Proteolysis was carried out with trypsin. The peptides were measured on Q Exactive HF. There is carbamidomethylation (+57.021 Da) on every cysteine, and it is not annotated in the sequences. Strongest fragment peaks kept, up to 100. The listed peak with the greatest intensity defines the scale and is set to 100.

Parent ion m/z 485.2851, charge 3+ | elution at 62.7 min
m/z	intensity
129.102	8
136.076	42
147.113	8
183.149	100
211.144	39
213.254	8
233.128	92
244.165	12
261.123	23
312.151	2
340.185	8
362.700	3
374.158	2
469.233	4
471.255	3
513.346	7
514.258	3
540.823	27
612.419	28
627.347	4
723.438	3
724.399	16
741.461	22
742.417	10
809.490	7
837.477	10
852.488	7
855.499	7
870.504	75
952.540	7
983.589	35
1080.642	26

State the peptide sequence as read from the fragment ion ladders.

Precursor m/z 485.2851 at 3+ works out to 1452.833 Da neutral mass.

The y series is read from the C-terminus and starts from water plus a proton (19.018):
y1 147.113: +128.095 = K
y2 244.165: +97.052 = P
y4 513.346: +269.181 = a mass that would fit L/I + R
y5 612.419: +99.073 = V
y6 741.461: +129.042 = E
y7 870.504: +129.043 = E
y8 983.589: +113.085 = L/I
y9 1080.642: +97.053 = P
Spacing between the final y ion and MH+: 373.20 = a gap, left open

From the N-terminus, the b series, with one proton (1.007) as its origin:
b2 211.144: +210.137 = a mass that would fit L/I + P
b4 471.255: +260.111 = a mass that would fit L/I + M(+15.99), or P + Y

Across the two ladders, b 211.144 to the complement of y 1080.642: 163.06 = Y

Combined: (210.137 Da)YPLEEV(269.181 Da)PK. These steps give only the mass of each gap. L = Leu or Ile.

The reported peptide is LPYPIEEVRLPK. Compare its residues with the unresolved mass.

210.137: LP, 210.137 by calculation
269.181: RL, 269.185 by calculation
Total: 1452.834 Da calculated, 1452.833 Da from the precursor.

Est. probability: 0.99
What each peak is: 183.149 = a2; 233.128 = int PY-CO; 870.504 = y7; 136.076 = imm(Y); 211.144 = b2; 983.589 = y8; 612.419 = y5; 540.823 = y9(2+); 1080.642 = y9; 261.123 = int PY; 741.461 = y6; 724.399 = int PIEEVR; 244.165 = y2; 340.185 = int PIE; 129.102 = y1-H2O; 147.113 = y1; 852.488 = y7-H2O; 513.346 = y4; 514.258 = int EEVR; 471.255 = b4